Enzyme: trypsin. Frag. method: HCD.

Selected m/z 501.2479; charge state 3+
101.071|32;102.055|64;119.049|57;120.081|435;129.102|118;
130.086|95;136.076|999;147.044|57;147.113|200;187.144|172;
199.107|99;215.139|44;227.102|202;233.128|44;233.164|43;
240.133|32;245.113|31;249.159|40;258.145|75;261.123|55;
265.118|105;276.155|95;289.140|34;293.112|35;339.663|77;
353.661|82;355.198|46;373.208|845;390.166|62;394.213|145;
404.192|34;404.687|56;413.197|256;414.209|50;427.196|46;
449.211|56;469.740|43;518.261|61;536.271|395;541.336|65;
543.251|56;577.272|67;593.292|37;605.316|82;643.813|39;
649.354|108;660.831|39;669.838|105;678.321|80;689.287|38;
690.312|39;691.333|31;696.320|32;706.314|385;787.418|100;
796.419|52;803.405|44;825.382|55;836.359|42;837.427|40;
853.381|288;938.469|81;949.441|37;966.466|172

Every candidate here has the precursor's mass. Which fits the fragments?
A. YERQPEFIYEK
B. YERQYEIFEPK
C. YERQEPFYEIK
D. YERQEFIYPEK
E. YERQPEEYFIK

D fits best. Matches (b and y ions) = 9 for A, 9 for B, 11 for C, 18 for D and 8 for E.

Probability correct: 99%
Peak assignments: 147.113 (y1), 276.155 (y2), 373.208 (y3), 536.271 (y4), 649.354 (y5), 796.419 (y6), 605.316 (y9^2+), 669.838 (y10^2+), 293.112 (b2), 449.211 (b3), 577.272 (b4), 289.140 (b4^2+), 706.314 (b5), 353.661 (b5^2+), 853.381 (b6), 427.196 (b6^2+), 966.466 (b7), 678.321 (b10^2+), 129.102 (y1-18), 130.086 (y1-17), 258.145 (y2-18), 355.198 (y3-18), 518.261 (y4-18), 660.831 (y10-18^2+), 689.287 (b5-17), 836.359 (b6-17), 949.441 (b7-17), 265.118 (a2), 825.382 (a6), 938.469 (a7), 199.107 (internal PE-28), 227.102 (internal PE), 233.128 (internal YP-28), 261.123 (internal YP), 390.166 (internal YPE), 414.209 (internal ERQ), 543.251 (internal ERQE), 101.071 (immonium Q), 102.055 (immonium E), 120.081 (immonium F), 136.076 (immonium Y)